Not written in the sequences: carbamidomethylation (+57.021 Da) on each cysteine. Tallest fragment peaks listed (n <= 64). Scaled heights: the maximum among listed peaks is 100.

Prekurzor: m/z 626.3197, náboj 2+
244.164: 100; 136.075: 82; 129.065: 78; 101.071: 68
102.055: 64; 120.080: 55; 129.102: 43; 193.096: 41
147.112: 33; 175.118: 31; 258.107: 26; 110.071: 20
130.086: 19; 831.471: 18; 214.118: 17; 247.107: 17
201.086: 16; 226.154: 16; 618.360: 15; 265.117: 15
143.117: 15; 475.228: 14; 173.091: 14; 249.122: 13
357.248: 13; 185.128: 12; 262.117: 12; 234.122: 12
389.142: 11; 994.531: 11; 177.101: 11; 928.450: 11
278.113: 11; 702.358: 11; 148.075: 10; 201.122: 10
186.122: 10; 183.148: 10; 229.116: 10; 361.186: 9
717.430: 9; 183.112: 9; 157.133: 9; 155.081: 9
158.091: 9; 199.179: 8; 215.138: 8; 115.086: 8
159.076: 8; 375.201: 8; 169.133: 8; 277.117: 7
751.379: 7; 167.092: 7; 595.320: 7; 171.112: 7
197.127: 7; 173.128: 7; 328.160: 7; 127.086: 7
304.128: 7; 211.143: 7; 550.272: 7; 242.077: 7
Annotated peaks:
y1	147.112
y2	244.164
y3	357.248
y5	618.360
y6	717.430
y7	831.471
y8	994.531
b2	129.065
b3	258.107
y1-H2O	129.102
y1-NH3	130.086
y2-H2O	226.154
a2	101.071
int. AE-CO	173.091
int. LP-CO	183.148
int. NV-CO	186.122
int. AE	201.086
int. LP	211.143
int. NV	214.118
int. NF-CO	234.122
int. NF	262.117
int. YN	278.113
int. NVN	328.160
int. VNF	361.186
int. NFL	375.201
int. NVNF	475.228
imm E	102.055
imm F	120.080
imm Y	136.075
Best hit: GAEYNVNFLPK
Match confidence: very strong, 99%
Other possibilities: none found
Mods: none
Formula: C58H86N14O17
Precursor mass error: -3.7 ppm
Cleavages seen: 8 of 10
Neutral mass: 1250.625 Da

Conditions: Proteolysis was carried out with trypsin. Instrument = Q Exactive HF; fragmentation = HCD.